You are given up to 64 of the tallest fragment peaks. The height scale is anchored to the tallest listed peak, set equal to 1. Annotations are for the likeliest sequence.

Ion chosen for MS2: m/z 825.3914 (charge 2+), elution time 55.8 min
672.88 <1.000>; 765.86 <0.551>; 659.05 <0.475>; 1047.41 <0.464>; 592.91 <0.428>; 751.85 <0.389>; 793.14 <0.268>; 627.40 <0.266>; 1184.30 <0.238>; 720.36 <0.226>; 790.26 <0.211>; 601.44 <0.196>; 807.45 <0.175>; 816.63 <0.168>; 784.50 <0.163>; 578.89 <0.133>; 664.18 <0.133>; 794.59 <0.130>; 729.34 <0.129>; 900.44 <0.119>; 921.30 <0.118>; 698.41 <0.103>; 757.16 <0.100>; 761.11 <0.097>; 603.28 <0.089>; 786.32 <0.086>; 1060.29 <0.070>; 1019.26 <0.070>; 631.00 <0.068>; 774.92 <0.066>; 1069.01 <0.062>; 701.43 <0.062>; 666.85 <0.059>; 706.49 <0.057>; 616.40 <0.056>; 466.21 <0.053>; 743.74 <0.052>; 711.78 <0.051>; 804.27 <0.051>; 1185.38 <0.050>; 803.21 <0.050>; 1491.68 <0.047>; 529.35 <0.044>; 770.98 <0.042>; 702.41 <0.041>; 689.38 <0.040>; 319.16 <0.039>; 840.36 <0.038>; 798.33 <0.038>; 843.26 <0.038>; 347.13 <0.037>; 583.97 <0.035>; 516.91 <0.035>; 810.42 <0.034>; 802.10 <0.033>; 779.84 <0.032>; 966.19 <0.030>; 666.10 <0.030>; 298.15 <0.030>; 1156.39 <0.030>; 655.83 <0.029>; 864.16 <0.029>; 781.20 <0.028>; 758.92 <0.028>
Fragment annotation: 466.21 is y3, 603.28 is y4, 807.45 is y6, 864.16 is y7, 921.30 is y8, 529.35 is b3, 616.40 is b4, 729.34 is b5, 786.32 is b6, 843.26 is b7, 900.44 is b8, 1047.41 is b9, 1184.30 is b10, 592.91 is b10++, 672.88 is b11++, 765.86 is b12++, 701.43 is a5, 816.63 is p-H2O++, 1185.38 is b10 isotope
Potential peptides:
- [TMT6plex]-NANSLGGGFHC[Carbamidomethyl]WT, almost certain
Modifications: a TMT 6/10/11-plex tag on the N-terminus and carbamidomethylation on C11; Chemical formula: C69[13C]4H105N20[15N]O21S; Monoisotopic mass: 1648.7619 Da; Error: +3.8 ppm; Share of listed intensity explained: 48%; Cleavages seen: 10 of 12; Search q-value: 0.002; From protein: Glycine amidinotransferase, mitochondrial (GATM, P50440); Location: 397-409; Neutral mass: 1648.768 Da; Residues the ladder does not order: N1-N3

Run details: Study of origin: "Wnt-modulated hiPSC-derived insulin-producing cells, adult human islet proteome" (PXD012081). The biological source of the sample is Homo sapiens. Proteolysis was carried out with trypsin. MS instrument: Orbitrap Fusion | fragmentation: CID. The fragment scans are low resolution (about ±0.5 m/z).